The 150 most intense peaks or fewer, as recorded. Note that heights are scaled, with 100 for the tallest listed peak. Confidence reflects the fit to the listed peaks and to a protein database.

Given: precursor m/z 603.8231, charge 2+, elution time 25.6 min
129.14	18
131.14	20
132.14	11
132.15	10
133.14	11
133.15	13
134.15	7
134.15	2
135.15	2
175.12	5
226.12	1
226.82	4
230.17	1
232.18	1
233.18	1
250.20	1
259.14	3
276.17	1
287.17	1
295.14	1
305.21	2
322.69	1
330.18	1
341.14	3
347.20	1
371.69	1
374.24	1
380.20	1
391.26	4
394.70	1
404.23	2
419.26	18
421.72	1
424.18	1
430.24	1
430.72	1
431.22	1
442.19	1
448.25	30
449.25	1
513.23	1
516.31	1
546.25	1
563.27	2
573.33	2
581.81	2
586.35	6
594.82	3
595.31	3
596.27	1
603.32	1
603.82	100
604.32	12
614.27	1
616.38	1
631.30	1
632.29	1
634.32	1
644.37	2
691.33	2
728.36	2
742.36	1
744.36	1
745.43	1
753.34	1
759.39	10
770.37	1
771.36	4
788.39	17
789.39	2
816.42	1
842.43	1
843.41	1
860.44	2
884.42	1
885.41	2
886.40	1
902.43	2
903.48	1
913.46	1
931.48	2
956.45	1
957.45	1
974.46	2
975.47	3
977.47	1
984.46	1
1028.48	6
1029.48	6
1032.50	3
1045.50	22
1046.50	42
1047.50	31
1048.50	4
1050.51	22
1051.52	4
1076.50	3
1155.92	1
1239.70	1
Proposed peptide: [+304.2071]-NPGADTATR (prob. 0.99)
Modifications: a TMTpro tag on the N-terminus
Error: -0.7 ppm
Measured neutral mass: 1205.632 Da
Matched peaks: 129.14 [tag reporter]; 131.14 [tag reporter]; 132.14 [tag reporter]; 132.15 [tag reporter]; 133.14 [tag reporter]; 133.15 [tag reporter]; 134.15 [tag reporter]; 134.15 [tag reporter]; 135.15 [tag reporter]; 175.12 [y1]; 226.12 [int. PGA]; 259.14 [y2-NH3]; 276.17 [y2]; 305.21 [cleaved tag]; 330.18 [y3-NH3]; 341.14 [int. PGAD]; 347.20 [y3]; 391.26 [a1]; 394.70 [y8++]; 419.26 [b1]; 430.24 [y4-H2O]; 442.19 [int. PGADT]; 448.25 [y4]; 449.25 [y4 isotope]; 513.23 [int. PGADTA]; 516.31 [b2]; 546.25 [y5-NH3]; 563.27 [y5]; 573.33 [b3]; 594.82 [parent-H2O++]; 595.31 [parent-NH3++]; 603.82 [parent++]; 604.32 [parent++ isotope]; 616.38 [a4]; 634.32 [y6]; 644.37 [b4]; 691.33 [y7]; 742.36 [b5-NH3]; 759.39 [b5]; 770.37 [y8-H2O]; 771.36 [y8-NH3]; 788.39 [y8]; 789.39 [y8 isotope]; 842.43 [b6-H2O]; 843.41 [b6-NH3]; 860.44 [b6]; 903.48 [a7]; 913.46 [b7-H2O]; 931.48 [b7]

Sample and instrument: Digested with trypsin. Spectra from Orbitrap Fusion Lumos.